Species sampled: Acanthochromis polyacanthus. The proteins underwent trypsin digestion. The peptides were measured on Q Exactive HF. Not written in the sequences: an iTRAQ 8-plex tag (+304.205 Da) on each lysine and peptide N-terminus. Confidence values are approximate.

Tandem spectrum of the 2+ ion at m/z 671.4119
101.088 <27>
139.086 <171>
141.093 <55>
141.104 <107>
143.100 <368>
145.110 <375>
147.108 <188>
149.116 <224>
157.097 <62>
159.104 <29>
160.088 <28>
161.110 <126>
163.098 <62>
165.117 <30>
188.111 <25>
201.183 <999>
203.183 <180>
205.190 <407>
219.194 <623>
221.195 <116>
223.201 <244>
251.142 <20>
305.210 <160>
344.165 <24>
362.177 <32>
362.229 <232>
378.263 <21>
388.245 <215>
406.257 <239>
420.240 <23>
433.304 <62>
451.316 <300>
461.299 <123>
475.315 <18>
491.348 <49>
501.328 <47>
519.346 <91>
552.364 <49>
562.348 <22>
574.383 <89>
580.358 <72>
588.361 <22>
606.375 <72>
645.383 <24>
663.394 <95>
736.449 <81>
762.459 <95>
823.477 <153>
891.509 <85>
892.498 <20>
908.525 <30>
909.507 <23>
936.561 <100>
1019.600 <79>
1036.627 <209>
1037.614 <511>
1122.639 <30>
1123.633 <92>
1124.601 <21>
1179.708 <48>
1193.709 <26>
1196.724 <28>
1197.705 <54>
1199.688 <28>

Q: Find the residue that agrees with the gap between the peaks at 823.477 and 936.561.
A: It works out to 113.084, which fits leucine or isoleucine (L/I) (residue mass 113.084).

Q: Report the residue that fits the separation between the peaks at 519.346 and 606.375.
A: The two peaks differ by 87.029; this matches serine (S), residue mass 87.032.

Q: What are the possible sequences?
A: TISGVEK, near certain, 99%

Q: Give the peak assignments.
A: y1 451.316, b1 406.257, whole tag 305.210, y5 823.477, y6 936.561, b5 762.459, b4 663.394, b2 519.346, b6 891.509, y4 736.449, b3 606.375, y2 580.358, y1-18 433.304, a2 491.348, b2-18 501.328, b4-18 645.383, y2-18 562.348, b3-18 588.361, a1 378.263

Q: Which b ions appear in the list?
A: b1, b2, b3, b4, b5 and b6.